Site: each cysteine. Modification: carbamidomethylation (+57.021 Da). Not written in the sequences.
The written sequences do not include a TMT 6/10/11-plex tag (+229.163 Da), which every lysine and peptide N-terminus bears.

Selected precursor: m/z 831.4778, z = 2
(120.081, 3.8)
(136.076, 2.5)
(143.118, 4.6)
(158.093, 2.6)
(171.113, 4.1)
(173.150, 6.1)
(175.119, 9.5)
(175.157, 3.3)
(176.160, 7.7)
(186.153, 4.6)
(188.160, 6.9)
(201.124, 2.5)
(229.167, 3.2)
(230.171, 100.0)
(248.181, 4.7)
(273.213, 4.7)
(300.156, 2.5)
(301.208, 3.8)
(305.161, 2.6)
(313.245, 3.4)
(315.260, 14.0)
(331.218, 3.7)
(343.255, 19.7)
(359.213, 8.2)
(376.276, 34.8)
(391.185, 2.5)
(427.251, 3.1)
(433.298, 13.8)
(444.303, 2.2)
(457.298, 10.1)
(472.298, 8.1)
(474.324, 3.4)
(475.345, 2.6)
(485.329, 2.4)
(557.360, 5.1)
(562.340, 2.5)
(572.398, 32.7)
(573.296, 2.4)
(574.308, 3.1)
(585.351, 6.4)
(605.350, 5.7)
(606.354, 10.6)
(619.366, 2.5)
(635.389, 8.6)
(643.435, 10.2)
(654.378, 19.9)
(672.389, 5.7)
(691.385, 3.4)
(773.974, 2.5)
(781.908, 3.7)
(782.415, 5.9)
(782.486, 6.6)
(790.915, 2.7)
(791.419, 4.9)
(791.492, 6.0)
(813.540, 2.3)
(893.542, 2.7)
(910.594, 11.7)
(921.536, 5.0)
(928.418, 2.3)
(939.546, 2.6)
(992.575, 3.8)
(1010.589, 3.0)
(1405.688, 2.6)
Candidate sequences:
#1 LNQS[+79.9663]PGLAPVK 99%
PTMs: phosphorylation on S4
Monoisotopic mass: 1660.9319 Da
Precursor error: +5.5 ppm
Explained intensity: 57%
Bonds covered: 9 of 10
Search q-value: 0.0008
Protein's organism: Mus musculus
Residues whose order the peaks leave open: G6-L7
Fragment ions:
- 230.171: cleaved tag
- 376.276: y1+
- 572.398: y3+
- 654.378: b4-H3PO4+
- 343.255: b1+
- 315.260: a1+
- 910.594: y7+
- 643.435: y4+
- 457.298: b2+
- 782.486: precursor-H3PO4++
- 585.351: b3+
- 557.360: a3+
- 921.536: b7-H3PO4+
- 992.575: b8-H3PO4+
- 475.345: y2+
- 813.540: y6+

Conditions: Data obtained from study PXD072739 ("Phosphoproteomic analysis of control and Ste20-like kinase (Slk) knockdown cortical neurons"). The sample analysed here came from Mus musculus. The study asks which phosphorylation sites in mouse cortical neurons depend on the kinase SLK. Cultured neurons were transduced with control or shRNA against Slk lentivirus (5 replicates each), TMT10plex-labelled, combined, phospho-enriched and fractionated, so each run holds all conditions mixed. Enzyme: trypsin. MS2 spectra: HCD, acquired on Q Exactive.